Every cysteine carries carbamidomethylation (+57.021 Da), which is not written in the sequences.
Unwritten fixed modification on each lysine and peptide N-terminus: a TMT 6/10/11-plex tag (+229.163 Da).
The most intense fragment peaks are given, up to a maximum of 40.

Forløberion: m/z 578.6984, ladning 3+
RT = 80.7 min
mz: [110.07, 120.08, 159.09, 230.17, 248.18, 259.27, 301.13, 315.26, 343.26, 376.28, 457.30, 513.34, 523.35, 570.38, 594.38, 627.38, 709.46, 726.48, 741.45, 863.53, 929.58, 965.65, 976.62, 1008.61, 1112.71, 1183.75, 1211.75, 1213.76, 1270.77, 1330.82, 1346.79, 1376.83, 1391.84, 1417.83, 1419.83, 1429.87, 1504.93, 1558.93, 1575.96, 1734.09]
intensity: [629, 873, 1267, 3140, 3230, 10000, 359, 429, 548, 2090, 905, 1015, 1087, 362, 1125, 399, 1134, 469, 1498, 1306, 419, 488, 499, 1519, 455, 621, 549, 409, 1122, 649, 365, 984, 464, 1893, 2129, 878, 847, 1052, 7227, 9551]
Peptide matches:
  LNIRPGIFAFK [high, 99%]
Chemical formula: C78[13C]8H138N18[15N]2O17 | Monoisotopic mass: 1733.0758 Da | Mass error: -1.4 ppm | Backbone bonds with an ion: 8 of 10 | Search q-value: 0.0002 | Residues whose order the peaks leave open: P5-I7
What each peak is: 120.08 [Imm-F] | 230.17 [intact tag] | 315.26 [a1] | 343.26 [b1] | 376.28 [y1] | 457.30 [b2] | 523.35 [y2] | 570.38 [b3] | 594.38 [y3] | 709.46 [b4-NH3] | 726.48 [b4] | 741.45 [y4] | 863.53 [b6-NH3] | 976.62 [b7-NH3] | 1008.61 [y7] | 1183.75 [a9] | 1211.75 [b9] | 1391.84 [y10] | 1734.09 [precursor]

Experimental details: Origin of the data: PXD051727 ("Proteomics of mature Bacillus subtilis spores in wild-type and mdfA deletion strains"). organism=Bacillus subtilis PY79. The proteins underwent trypsin digestion. The instrument in this experiment was Orbitrap Fusion.